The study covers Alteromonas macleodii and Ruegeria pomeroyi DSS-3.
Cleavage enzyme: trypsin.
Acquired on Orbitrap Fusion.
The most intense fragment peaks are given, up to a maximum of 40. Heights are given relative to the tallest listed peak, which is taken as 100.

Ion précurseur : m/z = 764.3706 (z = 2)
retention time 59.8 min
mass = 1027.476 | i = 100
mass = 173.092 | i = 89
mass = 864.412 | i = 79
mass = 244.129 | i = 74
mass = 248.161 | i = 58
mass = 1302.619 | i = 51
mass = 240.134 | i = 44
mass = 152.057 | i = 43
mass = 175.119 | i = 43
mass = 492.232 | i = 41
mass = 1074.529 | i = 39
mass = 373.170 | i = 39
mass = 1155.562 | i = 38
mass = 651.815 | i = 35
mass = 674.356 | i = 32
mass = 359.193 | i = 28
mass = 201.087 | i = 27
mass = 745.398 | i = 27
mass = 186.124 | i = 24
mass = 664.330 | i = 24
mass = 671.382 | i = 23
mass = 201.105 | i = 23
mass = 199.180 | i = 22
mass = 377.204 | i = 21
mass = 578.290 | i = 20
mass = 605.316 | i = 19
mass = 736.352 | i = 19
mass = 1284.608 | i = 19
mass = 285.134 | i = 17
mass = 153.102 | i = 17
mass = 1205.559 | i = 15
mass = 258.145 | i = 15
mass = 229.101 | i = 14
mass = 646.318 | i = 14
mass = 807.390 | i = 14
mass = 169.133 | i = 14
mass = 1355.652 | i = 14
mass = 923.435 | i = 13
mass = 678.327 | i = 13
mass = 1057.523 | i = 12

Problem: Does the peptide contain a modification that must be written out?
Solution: No modifications to list.

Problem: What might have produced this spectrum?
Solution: TAAEKYGAMIDETK [0.99]

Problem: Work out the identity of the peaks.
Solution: b2 (173.092) | int(AE) (201.087) | int(EK-H2O) (240.134) | b3 (244.129) | y2 (248.161) | int(EK) (258.145) | y3-H2O (359.193) | b4 (373.170) | y3 (377.204) | y4 (492.232) | y10^2 (578.290) | y5 (605.316) | b6-H2O (646.318) | b6 (664.330) | y12^2 (678.327) | y6 (736.352) | y7 (807.390) | y8 (864.412) | b9 (923.435) | y9 (1027.476) | y10 (1155.562) | y11 (1284.608) | y12 (1355.652)
Apparently also in the isolation window: IIPMSNQAGQSNLR (2+), giving y1 (175.119) | y6 (674.356) | y7 (745.398) | y10 (1074.529) | y12 (1302.619)